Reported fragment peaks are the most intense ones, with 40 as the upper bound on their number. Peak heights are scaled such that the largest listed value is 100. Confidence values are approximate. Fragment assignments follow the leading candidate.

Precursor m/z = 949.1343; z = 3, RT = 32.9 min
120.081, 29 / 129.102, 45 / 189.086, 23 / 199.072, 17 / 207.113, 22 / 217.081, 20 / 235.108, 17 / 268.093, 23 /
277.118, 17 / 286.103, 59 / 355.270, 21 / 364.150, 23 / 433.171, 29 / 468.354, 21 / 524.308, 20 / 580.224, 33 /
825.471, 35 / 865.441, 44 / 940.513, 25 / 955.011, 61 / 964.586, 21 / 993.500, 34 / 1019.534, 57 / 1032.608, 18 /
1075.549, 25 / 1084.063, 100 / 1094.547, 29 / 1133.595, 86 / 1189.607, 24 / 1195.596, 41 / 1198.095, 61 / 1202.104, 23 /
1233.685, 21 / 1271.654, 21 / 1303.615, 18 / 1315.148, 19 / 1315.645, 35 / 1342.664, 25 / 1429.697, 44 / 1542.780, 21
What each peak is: 524.308 [y4], 964.586 [y8], 1233.685 [y11], 825.471 [y14++], 955.011 [y17++], 1019.534 [y18++], 1084.063 [y19++], 1133.595 [y20++], 1198.095 [y21++], 1271.654 [y22++], 1315.148 [y23++], 217.081 [b2], 580.224 [b5], 129.102 [y1-H2O], 1075.549 [y19-NH3++], 1189.607 [y21-NH3++], 199.072 [b2-H2O], 286.103 [b3-H2O], 433.171 [b4-H2O], 189.086 [a2], 207.113 [internal-SF-CO], 235.108 [internal-SF], 277.118 [internal-FE], 364.150 [internal-SFE], 120.081 [F immonium], 1315.645 [y23++ iso1]
Sequences that fit:
1. DTSFEVEEGSDFRIPGDAKQIYTLK, 90%
PTMs: none
Molecular formula: C126H193N31O44
Monoisotopic mass: 2844.3818 Da
Source protein: Uncharacterized protein (Amuc_1099, B2UR40)
Residues: 287-311
Species: Akkermansia muciniphila
Likely co-fragmented peptide: KLILSFTTGAPETLYSR [z=2] - 355.270 [b3], 468.354 [b4], 865.441 [y7], 993.500 [y9], 1032.608 [b10], 1094.547 [y10], 1195.596 [y11], 1342.664 [y12], 1429.697 [y13], 1542.780 [y14]

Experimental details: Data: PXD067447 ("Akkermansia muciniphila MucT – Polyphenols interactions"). The sample analysed here came from Akkermansia muciniphila ATCC BAA-835. Sample conditions: strain: MucT (ATCC BAA-835); material: cells; medium: basal medium; treatment: vehicle control; time: 21 h. Cleaved with trypsin. The fragmentation method was HCD, and the measurements were made on Orbitrap Exploris 480.